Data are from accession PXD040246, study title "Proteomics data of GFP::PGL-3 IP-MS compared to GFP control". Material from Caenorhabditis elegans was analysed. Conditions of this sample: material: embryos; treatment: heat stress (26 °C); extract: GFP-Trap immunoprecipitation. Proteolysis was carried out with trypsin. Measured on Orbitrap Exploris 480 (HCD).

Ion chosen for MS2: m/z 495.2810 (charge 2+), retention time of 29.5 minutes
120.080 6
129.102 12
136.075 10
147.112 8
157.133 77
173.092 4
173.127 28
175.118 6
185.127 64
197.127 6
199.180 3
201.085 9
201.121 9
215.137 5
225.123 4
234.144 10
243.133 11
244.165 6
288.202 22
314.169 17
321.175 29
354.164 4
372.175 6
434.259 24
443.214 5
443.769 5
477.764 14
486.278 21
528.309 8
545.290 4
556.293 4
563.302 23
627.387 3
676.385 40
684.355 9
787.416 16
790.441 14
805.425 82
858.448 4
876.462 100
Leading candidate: IAELELSSK [almost certain, 99%]
Chemical formula: C43H76N10O16
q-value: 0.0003
Precursor neutral mass: 988.547 Da
Order not shown by the fragments: none
Marked peaks: 876.462 [y8] | 805.425 [y7] | 157.133 [a2] | 185.127 [b2] | 676.385 [y6] | 321.175 [y3] | 173.127 [LS-CO internal] | 434.259 [y4] | 563.302 [y5] | 314.169 [b3] | 787.416 [y7-H2O] | 129.102 [y1-H2O] | 243.133 [EL internal] | 234.144 [y2] | 201.085 [AE internal] | 201.121 [LS internal] | 147.112 [y1] | 372.175 [ELE internal] | 215.137 [EL-CO internal] | 443.214 [AELE internal] | 545.290 [y5-H2O] | 858.448 [y8-H2O] | 225.123 [EL-H2O internal] | 556.293 [b5] | 173.092 [AE-CO internal] | 354.164 [ELE-H2O internal]